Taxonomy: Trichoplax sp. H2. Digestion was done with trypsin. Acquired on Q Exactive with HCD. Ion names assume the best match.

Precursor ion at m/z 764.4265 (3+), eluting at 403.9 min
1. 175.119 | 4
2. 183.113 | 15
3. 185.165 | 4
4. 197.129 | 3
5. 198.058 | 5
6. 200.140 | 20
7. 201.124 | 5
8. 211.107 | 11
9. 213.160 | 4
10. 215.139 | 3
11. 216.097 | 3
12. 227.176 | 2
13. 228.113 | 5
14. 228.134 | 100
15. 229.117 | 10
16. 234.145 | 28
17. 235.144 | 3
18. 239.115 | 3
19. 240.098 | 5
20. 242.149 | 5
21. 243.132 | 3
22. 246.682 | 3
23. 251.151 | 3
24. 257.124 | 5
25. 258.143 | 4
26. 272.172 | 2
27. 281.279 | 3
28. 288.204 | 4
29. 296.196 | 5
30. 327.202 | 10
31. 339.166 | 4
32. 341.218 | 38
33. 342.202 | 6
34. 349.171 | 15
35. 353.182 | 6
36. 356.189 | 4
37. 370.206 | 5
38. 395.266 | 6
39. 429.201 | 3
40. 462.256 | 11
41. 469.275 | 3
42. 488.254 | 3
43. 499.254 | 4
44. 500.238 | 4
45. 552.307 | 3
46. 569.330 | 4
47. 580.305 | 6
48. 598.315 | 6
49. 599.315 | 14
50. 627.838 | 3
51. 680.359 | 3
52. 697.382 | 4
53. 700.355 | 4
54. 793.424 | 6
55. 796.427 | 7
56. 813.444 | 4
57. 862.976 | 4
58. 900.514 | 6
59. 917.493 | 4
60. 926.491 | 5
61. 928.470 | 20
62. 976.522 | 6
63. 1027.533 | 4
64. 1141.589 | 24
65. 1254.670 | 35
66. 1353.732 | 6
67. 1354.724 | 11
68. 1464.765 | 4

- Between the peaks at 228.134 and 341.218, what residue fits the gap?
  They sit 113.084 apart, and that matches leucine or isoleucine (L/I) (residue mass 113.084).

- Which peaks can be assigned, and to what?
  234.145 [y2 +SK], 349.171 [y3 +D], 462.256 [y4 +I], 599.315 [y5 +H], 700.355 [y6 +T], 813.444 [y7 +L], 928.470 [y8 +D], 1027.533 [y9 +V], 1141.589 [y10 +N], 1254.670 [y11 +I], 627.838 [y11²⁺], 1353.732 [y12 +V], 926.491 [y16²⁺], 228.134 [b2 +IN], 341.218 [b3 +L], 569.330 [b5 +VE], 796.427 [y7-NH3], 1464.765 [y13-NH3], 917.493 [y16-H2O²⁺], 211.107 [b2-NH3], 552.307 [b5-NH3], 200.140 [a2], 185.165 [internal-LV-CO], 197.129 [internal-LT-H2O], 201.124 [internal-VE-CO], 213.160 [internal-LV], 215.139 [internal-LT], 229.117 [internal-VE], 239.115 [internal-TH], 242.149 [internal-LQ], 243.132 [internal-EL], 251.151 [internal-HI], 257.124 [internal-QQ], 327.202 [internal-NLV], 342.202 [internal-LVE], 370.206 [internal-LQQ], 469.275 [internal-LQQV], 499.254 [internal-ELQQ]

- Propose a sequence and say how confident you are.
  * INLVELQQVINVDLTHIDSK (confidence 98%)

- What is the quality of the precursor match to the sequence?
  The theoretical m/z is 764.4250, which gives an error of +1.9 ppm.

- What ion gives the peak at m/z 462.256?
  The peak at m/z 462.256 comes from y4, that is, the last 4 residues (IDSK), charge 1+.

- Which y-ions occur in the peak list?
  y2, y3, y4, y5, y6, y7, y8, y9, y10, y11, y12 and y16.

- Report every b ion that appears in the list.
  b2, b3 and b5.